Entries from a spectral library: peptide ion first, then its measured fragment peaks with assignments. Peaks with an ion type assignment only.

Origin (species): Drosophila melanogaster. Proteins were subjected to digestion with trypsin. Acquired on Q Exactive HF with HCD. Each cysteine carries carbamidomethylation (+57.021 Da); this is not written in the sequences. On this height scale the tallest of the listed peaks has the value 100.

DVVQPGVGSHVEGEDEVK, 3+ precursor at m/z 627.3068
130.086	16	y1-NH3
147.113	18	y1
155.081	7	PG internal
187.108	97	a2
215.103	59	b2
228.136	30	VQ internal
245.076	7	ED internal
246.182	14	y2
254.149	4	PGV internal
296.160	4	b3-H2O
311.171	6	PGVG internal
314.170	19	b3
375.227	4	y3
535.263	9	PGVGSH internal
593.274	7	y11^2
676.315	7	y6
710.832	8	y14-H2O^2
719.845	100	y14^2
774.874	6	y15-H2O^2
775.365	21	y15-NH3^2
805.357	18	y7
874.414	5	y17-NH3^2
904.418	8	y8
1041.494	5	y9
1185.531	18	y11
1438.673	6	y14
Confidence: 0.99

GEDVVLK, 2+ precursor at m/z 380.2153
72.081	54	Imm-V
84.045	32	Imm-E-H2O
84.081	43	Imm-K-NH3
86.097	99	Imm-L/I
88.039	4	Imm-D
102.055	26	Imm-E
129.102	49	y1-H2O
130.086	49	y1-NH3
147.113	100	y1
159.076	95	a2
187.071	37	b2
242.184	6	y2-H2O
260.197	61	y2
302.099	6	b3
314.171	38	DVV internal
359.265	21	y3
458.333	6	y4
573.358	20	y5
Confidence: 0.99

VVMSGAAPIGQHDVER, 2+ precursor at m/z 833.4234
171.149	22	a2
175.119	6	y1
199.144	20	b2
216.098	7	SGA internal
219.080	3	MS internal
258.091	2	MSG-H2O internal
276.101	2	MSG internal
287.134	6	y2-NH3
304.161	2	y2
330.185	2	b3
347.140	5	MSGA internal
386.204	6	y3-NH3
396.223	1	PIGQ internal
403.231	7	y3
500.246	2	y4-H2O
518.257	5	y4
525.770	19	y9^2
527.264	2	b6-H2O
545.276	5	b6
561.288	9	y10^2
598.303	2	b7-H2O
616.314	2	b7
625.320	2	y12^2
648.307	2	PIGQHD internal
655.321	7	y5
659.836	2	y13-H2O^2
668.833	2	y13^2
734.354	6	y14^2
840.398	21	y7
953.487	3	y8
1032.521	2	y9-H2O
1033.510	2	y9-NH3
1050.534	100	y9
1121.574	26	y10
1192.609	6	y11
1249.631	15	y12
1336.659	19	y13
1467.718	11	y14
Confidence: 0.99